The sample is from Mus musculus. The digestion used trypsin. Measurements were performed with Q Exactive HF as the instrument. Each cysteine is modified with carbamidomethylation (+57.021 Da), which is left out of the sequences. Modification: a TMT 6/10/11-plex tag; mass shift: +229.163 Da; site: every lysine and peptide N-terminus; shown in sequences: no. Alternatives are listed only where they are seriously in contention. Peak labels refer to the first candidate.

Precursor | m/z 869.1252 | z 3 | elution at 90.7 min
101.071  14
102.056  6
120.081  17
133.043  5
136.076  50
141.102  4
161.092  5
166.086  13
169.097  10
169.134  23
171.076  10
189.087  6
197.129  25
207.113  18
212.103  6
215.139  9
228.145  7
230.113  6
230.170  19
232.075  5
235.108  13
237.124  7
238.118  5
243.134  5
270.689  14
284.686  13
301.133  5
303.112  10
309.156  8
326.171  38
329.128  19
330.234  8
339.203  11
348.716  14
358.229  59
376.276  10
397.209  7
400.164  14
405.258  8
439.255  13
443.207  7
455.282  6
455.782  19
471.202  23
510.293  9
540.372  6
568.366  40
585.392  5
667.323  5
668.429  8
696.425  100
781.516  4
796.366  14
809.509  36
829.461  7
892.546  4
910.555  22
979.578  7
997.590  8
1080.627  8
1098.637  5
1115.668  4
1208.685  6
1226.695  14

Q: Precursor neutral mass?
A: It comes to 2604.354 Da, via (m/z − 1.00728) × 3.

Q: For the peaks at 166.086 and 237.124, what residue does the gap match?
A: Observed 71.038, residue mass 71.037, matched to alanine (A).

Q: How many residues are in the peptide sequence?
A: It contains 22 residues.

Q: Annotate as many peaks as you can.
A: {"b4": 696.425, "b1": 358.229, "immonium Y": 136.076, "b3": 568.366, "PVE internal": 326.171, "b5": 809.509, "PV internal": 197.129, "PACAA internal": 471.202, "PV-CO internal": 169.134, "b6": 910.555, "PAC internal": 329.128, "intact tag": 230.170, "AY-CO internal": 207.113, "immonium F": 120.081, "PACA internal": 400.164, "b9": 1226.695, "immonium Q": 101.071, "y1": 166.086, "AY internal": 235.108, "PVEL internal": 439.255, "PLQ internal": 339.203, "TS-H2O internal": 171.076, "PA internal": 169.097, "ACA internal": 303.112, "IT internal": 215.139, "PVELA internal": 510.293, "b8-H2O": 1080.627, "a4": 668.429, "a1": 330.234, "b7": 997.590, "b7-H2O": 979.578, "y2": 237.124, "APVE internal": 397.209, "TQ internal": 230.113, "immonium E": 102.056, "a3": 540.372, "TQ-H2O internal": 212.103, "TS internal": 189.087, "b9-H2O": 1208.685, "b2": 455.282, "b8": 1098.637, "immonium C(cam)": 133.043, "EL internal": 243.134, "AC internal": 232.075, "TS-CO internal": 161.092, "PA-CO internal": 141.102, "b6-H2O": 892.546, "a5": 781.516}

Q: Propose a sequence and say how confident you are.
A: QPLQITSTQPACAAPVELAYAF (0.99)